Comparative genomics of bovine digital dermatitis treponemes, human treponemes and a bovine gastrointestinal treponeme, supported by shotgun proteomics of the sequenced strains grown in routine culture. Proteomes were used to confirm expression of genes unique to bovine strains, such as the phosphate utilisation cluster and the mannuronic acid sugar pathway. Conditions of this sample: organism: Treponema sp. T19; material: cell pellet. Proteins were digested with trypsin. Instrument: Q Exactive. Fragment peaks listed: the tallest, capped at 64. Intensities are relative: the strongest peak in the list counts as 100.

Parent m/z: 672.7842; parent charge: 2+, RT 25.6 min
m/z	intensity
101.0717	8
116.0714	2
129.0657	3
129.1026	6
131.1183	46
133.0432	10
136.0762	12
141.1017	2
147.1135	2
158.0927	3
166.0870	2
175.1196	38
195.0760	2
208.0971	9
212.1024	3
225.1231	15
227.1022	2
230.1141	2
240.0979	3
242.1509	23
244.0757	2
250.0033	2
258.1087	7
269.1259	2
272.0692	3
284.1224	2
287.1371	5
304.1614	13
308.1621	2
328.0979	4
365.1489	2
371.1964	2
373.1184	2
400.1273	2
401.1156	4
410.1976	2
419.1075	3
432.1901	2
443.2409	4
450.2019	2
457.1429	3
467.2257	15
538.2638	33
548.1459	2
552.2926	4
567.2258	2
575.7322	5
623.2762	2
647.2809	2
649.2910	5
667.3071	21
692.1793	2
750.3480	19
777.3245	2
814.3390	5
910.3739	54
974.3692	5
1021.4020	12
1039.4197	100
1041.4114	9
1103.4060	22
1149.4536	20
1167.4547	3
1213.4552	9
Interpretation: IQEC(+57.02)M(+15.99)EAYER
Match confidence: 99%
Modifications: carbamidomethylation on C4 and oxidation on M5; Molecular formula: C54H85N15O21S2; Error: +3.9 ppm; Intensity explained: 69%; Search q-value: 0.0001; Source protein: Galactokinase (HMPREF9195_01691, A0AA87NRA7); Measured neutral mass: 1343.554 Da
Peak identities: 175.1196 -> y1 | 304.1614 -> y2 | 467.2257 -> y3 | 538.2638 -> y4 | 667.3071 -> y5 | 814.3390 -> y6 | 974.3692 -> y7 | 1103.4060 -> y8 | 242.1509 -> b2 | 371.1964 -> b3 | 1041.4114 -> b8 | 158.0927 -> y1-NH3 | 287.1371 -> y2-NH3 | 450.2019 -> y3-NH3 | 649.2910 -> y5-H2O | 750.3480 -> y6-CH4SO | 910.3739 -> y7-CH4SO | 1039.4197 -> y8-CH4SO | 1213.4552 -> y9-H2O | 225.1231 -> b2-NH3 | 101.0717 -> immonium Q | 133.0432 -> immonium C(cam) | 136.0762 -> immonium Y